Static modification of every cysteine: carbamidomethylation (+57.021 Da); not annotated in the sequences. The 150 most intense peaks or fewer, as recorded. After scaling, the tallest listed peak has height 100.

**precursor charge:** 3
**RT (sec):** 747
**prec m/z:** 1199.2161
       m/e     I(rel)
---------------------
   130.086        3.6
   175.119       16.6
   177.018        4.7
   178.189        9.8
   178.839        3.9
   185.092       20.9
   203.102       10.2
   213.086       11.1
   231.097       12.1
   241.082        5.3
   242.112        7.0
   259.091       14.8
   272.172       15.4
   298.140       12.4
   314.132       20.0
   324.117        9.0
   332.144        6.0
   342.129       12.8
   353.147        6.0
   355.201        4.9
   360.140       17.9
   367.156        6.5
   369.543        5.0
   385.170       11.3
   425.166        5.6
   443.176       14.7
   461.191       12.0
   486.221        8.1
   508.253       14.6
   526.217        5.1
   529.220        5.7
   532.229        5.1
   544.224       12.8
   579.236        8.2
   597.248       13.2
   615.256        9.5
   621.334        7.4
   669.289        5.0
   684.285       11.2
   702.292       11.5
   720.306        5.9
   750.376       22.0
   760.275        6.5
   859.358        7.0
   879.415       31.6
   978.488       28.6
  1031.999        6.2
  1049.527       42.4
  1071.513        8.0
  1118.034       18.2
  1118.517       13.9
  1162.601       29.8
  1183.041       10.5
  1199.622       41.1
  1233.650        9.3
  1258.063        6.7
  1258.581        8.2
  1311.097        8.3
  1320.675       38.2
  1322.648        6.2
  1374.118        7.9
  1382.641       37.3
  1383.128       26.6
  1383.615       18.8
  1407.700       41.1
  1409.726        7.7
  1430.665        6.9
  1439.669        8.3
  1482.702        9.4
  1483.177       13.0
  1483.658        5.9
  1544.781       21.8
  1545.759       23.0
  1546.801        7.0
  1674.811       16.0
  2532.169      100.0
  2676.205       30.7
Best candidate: TTEETASISGSPAESSCQVEHSSALAVEELGFER [near certain, 99%]
Precursor mass error: -0.1 ppm
Explained intensity: 61%
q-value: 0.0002
Neutral mass: 3594.626 Da
Matched peaks: 175.119 y1; 185.092 b2-H2O; 203.102 b2; 213.086 internal TE-H2O; 231.097 internal TE; 241.082 internal EE-H2O; 242.112 internal GSP; 259.091 internal EE; 298.140 internal PAE; 314.132 b3-H2O; 332.144 b3; 342.129 internal TEE-H2O; 360.140 internal TEE; 385.170 internal SPAE; 443.176 b4-H2O; 461.191 b4; 508.253 y4; 544.224 b5-H2O; 615.256 b6-H2O; 621.334 y5; 702.292 b7-H2O; 720.306 b7; 750.376 y6; 879.415 y7; 978.488 y8; 1049.527 y9; 1118.034 y20²⁺; 1162.601 y10; 1233.650 y11; 1258.063 y23-NH3²⁺; 1320.675 y12; 1407.700 y13; 1544.781 y14; 2532.169 y23; 2676.205 y25

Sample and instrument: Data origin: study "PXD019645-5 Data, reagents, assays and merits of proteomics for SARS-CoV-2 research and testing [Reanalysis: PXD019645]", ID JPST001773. Cell lysate digested and fractionated offline (about 48 fractions); fractions analysed by LC-MS/MS on an Orbitrap Fusion Lumos, processed with MaxQuant. Cleavage enzyme: trypsin. The mass spectrometer was Orbitrap Fusion Lumos.